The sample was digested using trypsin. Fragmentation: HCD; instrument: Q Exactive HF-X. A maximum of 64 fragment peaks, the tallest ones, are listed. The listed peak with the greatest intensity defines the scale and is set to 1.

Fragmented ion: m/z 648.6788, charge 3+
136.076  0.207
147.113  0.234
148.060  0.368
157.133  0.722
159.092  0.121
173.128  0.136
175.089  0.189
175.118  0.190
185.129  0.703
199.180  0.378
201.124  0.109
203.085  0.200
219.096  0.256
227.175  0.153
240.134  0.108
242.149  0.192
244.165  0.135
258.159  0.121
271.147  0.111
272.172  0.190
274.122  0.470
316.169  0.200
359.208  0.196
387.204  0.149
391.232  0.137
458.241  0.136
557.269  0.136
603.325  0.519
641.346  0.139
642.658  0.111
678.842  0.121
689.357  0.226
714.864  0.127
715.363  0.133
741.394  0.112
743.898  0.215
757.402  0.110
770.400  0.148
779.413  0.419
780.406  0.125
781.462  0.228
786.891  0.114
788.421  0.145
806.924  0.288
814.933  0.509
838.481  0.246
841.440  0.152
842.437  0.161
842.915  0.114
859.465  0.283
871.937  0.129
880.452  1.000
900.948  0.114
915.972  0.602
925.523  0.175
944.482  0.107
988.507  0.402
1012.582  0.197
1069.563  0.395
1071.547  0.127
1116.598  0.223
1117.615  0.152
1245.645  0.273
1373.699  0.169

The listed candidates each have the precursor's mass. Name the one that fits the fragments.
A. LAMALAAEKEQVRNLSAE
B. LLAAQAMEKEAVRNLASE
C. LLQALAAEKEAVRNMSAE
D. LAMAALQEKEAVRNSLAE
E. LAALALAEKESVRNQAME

Pick D, LAMAALQEKEAVRNSLAE. Per candidate, the matched b and y ions number 12 for A, 9 for B, 4 for C, 19 for D and 4 for E.

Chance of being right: 99%
Annotation: 880.452 -> y_16(2+), 157.133 -> a_2, 185.129 -> b_2, 915.972 -> y_17(2+), 814.933 -> y_15(2+), 274.122 -> int AMA, 779.413 -> y_14(2+), 988.507 -> y_9, 148.060 -> y_1, 806.924 -> b_15(2+), 859.465 -> y_8, 1245.645 -> y_11, 219.096 -> y_2, 689.357 -> y_6, 1116.598 -> y_10, 743.898 -> y_13(2+), 316.169 -> b_3, 203.085 -> int AM, 359.208 -> a_4, 242.149 -> int LQ, 175.089 -> int AM-28, 1373.699 -> y_12, 842.437 -> y_8-17, 841.440 -> y_8-18, 387.204 -> b_4, 770.400 -> y_14-18(2+), 788.421 -> y_7, 458.241 -> b_5, 173.128 -> int SL-28, 871.937 -> y_16-17(2+), 678.842 -> y_12-17(2+), 201.124 -> int SL